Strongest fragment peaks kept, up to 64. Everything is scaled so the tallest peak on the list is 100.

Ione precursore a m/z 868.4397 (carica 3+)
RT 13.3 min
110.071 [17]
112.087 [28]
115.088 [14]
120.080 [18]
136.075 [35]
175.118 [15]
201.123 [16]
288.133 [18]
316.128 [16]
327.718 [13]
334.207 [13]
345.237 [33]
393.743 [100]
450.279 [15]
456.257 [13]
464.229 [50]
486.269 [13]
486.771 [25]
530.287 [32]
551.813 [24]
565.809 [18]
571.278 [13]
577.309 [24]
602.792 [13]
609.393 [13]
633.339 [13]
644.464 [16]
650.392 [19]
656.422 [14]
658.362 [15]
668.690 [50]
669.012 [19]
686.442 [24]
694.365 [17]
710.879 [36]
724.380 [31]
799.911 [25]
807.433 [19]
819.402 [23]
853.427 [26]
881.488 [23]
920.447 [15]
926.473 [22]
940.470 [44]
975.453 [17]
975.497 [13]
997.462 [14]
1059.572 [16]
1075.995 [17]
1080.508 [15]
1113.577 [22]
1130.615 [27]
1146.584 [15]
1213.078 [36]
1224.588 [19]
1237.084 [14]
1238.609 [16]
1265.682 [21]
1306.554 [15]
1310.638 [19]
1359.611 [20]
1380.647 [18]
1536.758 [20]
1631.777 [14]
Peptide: [TMTpro]-LRPDAN[Deamidated]SAYQDTLEFLMASR (almost certain)
Modified residues: a TMTpro tag on the N-terminus and deamidation on N6
Calculated monoisotopic mass: 2602.3022 Da
Precursor error: -1.9 ppm
Matched intensity: 43%
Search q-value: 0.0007
Protein match: FERM, ARHGEF and pleckstrin domain-containing protein 1 (FARP1, Q9Y4F1)
Organism: Homo sapiens
Order taken from the database: L1-D4, A5-N6, Q10-D11, M17-S19
Fragment assignments:
175.118: y1 +R
464.229: y4 +MAS
577.309: y5 +L
724.380: y6 +F
853.427: y7 +E
1310.638: y11
1631.777: y14 +SAY
393.743: b4^2
486.771: b6^2 +AN[Deamidated]
1059.572: b7 +S
530.287: b7^2
1130.615: b8 +A
565.809: b8^2
1536.758: b11 +YQD
819.402: b12^2 +T
940.470: b14^2 +LE
327.718: b3-NH3^2
1113.577: b8-NH3
112.087: Imm-R-NH3
120.080: Imm-F
136.075: Imm-Y

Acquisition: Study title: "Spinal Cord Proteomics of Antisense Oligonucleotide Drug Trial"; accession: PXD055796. Sampled organism(s): Homo sapiens. Conditions of this sample: run type: fraction series; material: spinal cord tissue; extract: high-pH reversed-phase peptide fraction; fraction: 86. Proteins were cut into peptides with trypsin. Spectra were acquired by HCD fragmentation; the instrument was Orbitrap Astral.